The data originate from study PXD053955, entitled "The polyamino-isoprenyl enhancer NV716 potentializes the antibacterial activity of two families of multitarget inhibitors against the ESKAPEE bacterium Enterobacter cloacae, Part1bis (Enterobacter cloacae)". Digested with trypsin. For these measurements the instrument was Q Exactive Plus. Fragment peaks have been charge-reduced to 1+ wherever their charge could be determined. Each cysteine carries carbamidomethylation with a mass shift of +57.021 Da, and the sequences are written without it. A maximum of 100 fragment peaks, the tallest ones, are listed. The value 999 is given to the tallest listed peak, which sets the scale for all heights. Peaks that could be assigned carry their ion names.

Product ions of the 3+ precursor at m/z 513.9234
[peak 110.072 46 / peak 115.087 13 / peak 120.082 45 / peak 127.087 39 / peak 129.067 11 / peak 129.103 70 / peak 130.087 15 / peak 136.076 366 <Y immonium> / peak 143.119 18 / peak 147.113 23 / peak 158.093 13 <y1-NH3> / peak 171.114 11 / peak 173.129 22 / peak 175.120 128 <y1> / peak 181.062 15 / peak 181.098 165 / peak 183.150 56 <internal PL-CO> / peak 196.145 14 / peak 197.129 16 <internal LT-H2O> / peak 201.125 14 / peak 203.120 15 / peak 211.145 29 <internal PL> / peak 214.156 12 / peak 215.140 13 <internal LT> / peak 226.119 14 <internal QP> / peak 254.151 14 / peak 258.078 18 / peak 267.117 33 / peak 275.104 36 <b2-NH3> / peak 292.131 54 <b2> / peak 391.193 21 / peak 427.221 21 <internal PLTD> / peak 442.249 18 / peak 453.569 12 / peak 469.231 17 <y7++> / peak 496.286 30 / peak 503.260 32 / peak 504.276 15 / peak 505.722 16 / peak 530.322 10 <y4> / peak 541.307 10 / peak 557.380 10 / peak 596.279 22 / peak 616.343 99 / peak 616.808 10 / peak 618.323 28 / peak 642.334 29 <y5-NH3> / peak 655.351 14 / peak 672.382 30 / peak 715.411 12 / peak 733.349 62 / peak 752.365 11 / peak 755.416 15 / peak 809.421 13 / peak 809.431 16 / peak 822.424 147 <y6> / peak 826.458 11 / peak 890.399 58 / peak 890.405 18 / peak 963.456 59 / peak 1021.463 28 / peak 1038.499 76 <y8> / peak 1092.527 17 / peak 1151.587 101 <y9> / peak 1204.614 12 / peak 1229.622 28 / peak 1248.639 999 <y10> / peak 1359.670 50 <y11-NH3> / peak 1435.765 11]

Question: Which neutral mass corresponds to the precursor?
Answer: 1538.748 Da, where the mass equals 3 times (m/z − 1.00728).

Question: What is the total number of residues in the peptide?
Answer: A total of 12 residues.

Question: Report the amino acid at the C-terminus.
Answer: Arginine (R)

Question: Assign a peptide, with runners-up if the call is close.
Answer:
1. YQPLTDYEAQRR (99%)

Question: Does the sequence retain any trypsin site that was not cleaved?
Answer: 1, C-terminal to R11.

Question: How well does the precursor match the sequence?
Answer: Expected m/z 513.9232; deviation +0.4 ppm.

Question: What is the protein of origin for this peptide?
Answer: DNA gyrase subunit A (gyrA, A0A7H8UF28), residues 551 to 562; number of other genes with the same peptide: 1.